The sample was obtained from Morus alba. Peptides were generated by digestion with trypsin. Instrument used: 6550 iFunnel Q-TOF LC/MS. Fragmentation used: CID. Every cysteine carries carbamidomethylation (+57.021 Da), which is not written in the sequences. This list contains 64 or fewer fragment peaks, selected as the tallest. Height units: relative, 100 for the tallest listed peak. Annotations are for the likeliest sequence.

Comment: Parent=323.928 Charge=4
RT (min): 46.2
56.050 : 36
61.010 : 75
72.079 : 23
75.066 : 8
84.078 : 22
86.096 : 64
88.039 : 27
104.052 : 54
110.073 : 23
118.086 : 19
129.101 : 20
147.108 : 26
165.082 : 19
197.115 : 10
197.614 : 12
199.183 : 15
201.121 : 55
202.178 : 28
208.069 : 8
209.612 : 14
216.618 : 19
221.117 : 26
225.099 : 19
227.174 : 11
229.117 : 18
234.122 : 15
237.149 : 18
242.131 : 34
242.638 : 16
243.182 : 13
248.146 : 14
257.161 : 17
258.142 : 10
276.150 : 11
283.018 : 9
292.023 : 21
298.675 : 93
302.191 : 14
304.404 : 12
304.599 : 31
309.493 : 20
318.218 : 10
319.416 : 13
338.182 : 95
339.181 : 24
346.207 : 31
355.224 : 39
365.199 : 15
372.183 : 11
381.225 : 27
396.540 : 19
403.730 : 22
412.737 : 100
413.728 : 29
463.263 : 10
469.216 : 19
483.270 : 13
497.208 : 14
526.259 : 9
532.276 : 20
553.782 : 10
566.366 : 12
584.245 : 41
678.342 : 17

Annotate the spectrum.
346.207 y3 | 483.270 y4 | 298.675 y5++ | 355.224 y6++ | 237.149 y6+++ | 412.737 y7++ | 225.099 b2 | 338.182 b3 | 469.216 b4 | 584.245 b5 | 129.101 y1-H2O | 257.161 y2-H2O | 258.142 y2-NH3 | 403.730 y7-H2O++ | 227.174 int(LL) | 229.117 int(DL) | 86.096 L/I immonium | 88.039 D immonium | 104.052 M immonium | 110.073 H immonium

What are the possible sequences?
SHLMDLLHAQK
Confidence: very likely, 90%
Competing matches: none

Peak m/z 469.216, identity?
You are looking at b4 at m/z 469.216, which corresponds to the first 4 residues (SHLM), charge 1+.

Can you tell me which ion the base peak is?
m/z 412.737 is assigned as y7++, that is, the last 7 residues (DLLHAQK), charge 2+.

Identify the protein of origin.
RNA helicase (L484_007324, W9REH8, Morus notabilis), residues 387 to 397.

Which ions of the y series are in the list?
y3, y4, y5, y6 and y7.